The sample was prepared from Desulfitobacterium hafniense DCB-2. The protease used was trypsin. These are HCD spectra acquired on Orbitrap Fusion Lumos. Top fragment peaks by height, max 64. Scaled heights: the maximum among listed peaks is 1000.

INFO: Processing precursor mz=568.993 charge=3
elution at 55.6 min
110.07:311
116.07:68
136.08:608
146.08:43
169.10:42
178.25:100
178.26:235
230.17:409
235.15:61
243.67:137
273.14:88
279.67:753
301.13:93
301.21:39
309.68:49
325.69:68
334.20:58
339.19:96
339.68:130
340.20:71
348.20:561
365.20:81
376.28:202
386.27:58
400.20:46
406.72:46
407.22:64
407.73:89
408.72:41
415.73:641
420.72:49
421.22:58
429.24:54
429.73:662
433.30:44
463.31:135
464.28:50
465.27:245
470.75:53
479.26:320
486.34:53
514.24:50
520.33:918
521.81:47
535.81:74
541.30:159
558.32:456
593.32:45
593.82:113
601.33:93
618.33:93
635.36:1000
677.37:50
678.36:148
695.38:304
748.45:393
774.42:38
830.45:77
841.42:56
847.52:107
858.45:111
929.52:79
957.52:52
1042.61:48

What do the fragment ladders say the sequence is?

The precursor, m/z 568.993 with charge state 3+, has neutral mass 1703.957 Da.

The y ladder begins at 19.018 (water plus a proton) and is read from the C-terminus:
y1 376.28: +357.26 = K(+229.16)
y2 463.31: +87.03 = S
y3 520.33: +57.02 = G
y4 635.36: +115.03 = perhaps D
y5 748.45: +113.09 = L/I
y6 847.52: +99.07 = V
Final y -> MH+: 857.44 = an open gap

With a proton (1.007) as the starting point, the b ladder from the N-terminus reads:
b1 386.27: +385.26 = R with the terminal +229.16
b3 558.32: +172.05 = a gap that fits D + G (order open)
b4 695.38: +137.06 = H
b5 858.45: +163.07 = Y
b6 957.52: +99.07 = V

What the steps support is [TMT6plex]-R[172.05]HYVL[115.03]GSK[TMT6plex]; they leave the rest open. Leu and Ile weigh the same, so both are written L.

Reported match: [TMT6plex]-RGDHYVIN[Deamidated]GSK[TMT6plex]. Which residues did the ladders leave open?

172.05 Da is GD, whose residues add up to 172.048.
115.03 Da is N[Deamidated], whose residues add up to 115.027.
Whole peptide: calculated 1703.936 Da, measured 1703.957.

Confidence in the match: confident, 99%
Peak labels: [(635.36, "y4+"), (520.33, "y3+"), (279.67, "b3++"), (429.73, "b5++"), (136.08, "imm. Y"), (348.20, "b4++"), (558.32, "b3+"), (230.17, "tag ion"), (748.45, "y5+"), (479.26, "b6++"), (110.07, "imm. H"), (695.38, "b4+"), (376.28, "y1+"), (541.30, "b3-NH3+"), (678.36, "b4-NH3+"), (463.31, "y2+"), (339.68, "b4-NH3++"), (858.45, "b5+"), (847.52, "y6+"), (339.19, "b4-H2O++"), (301.13, "HY internal"), (618.33, "y4-NH3+"), (273.14, "HY-CO internal"), (929.52, "a6+"), (830.45, "a5+"), (535.81, "b7++"), (386.27, "b1+"), (421.22, "b5-NH3++"), (841.42, "b5-NH3+"), (470.75, "b6-NH3++"), (957.52, "b6+"), (677.37, "b4-H2O+"), (420.72, "b5-H2O++"), (400.20, "HYV internal"), (593.32, "b8++")]